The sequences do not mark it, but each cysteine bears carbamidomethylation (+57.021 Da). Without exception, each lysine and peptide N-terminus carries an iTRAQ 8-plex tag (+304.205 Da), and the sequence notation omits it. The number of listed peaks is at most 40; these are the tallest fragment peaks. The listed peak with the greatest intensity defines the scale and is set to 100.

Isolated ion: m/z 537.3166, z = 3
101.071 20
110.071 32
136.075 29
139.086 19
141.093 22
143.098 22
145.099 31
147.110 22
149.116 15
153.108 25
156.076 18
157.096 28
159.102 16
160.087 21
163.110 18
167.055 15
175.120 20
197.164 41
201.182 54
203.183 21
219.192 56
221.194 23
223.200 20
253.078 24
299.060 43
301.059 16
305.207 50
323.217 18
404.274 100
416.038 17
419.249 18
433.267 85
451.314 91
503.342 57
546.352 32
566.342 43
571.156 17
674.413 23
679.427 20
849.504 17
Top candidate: QLQQELDK
Confidence: 99%
Modified residues: only the fixed ones
Monoisotopic mass: 1608.9296 Da
Precursor error: -1.0 ppm
Intensity explained: 25%
Bonds covered: 6 of 7
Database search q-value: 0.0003
From protein: Uncharacterized protein (C7M84_014945, A0A423SS33)
Position in protein: 78-85
Peak assignments:
imm Q 101.07
b1 433.27
y1 451.31
b2 546.35
y2 566.34
b3 674.41
y3 679.43

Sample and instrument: The sample is from Penaeus vannamei. Sample conditions: material: hepatopancreas; treatment: white spot syndrome virus infection; time: 12 h post infection. Digestion of the proteins employed trypsin. Tandem mass spectra were obtained on Q Exactive HF.